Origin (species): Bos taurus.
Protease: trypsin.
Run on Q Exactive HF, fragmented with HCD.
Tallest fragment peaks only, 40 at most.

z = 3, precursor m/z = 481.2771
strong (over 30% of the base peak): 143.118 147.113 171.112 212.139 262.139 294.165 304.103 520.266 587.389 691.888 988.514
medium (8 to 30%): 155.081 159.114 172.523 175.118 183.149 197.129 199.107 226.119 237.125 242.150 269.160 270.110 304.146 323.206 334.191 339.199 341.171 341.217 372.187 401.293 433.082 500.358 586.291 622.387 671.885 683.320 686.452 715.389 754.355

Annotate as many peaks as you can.
- y1, 147.113
- y2, 262.139
- y8, 988.514
- y12^2+, 671.885
- b2, 171.112
- b4, 341.217
- y3-H2O, 372.187
- b4-H2O, 323.206
- a2, 143.118
- internal AGL, 242.150

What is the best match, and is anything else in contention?
VAGLLPRPTFQDK
P(correct): 99%
Other candidates: none close
Likely also present: RHPEYAVSVLLR (3+, m/z 480.61): y1 175.118, b2 294.165, y4 500.358, y5 587.389, b5 683.320, y6 686.452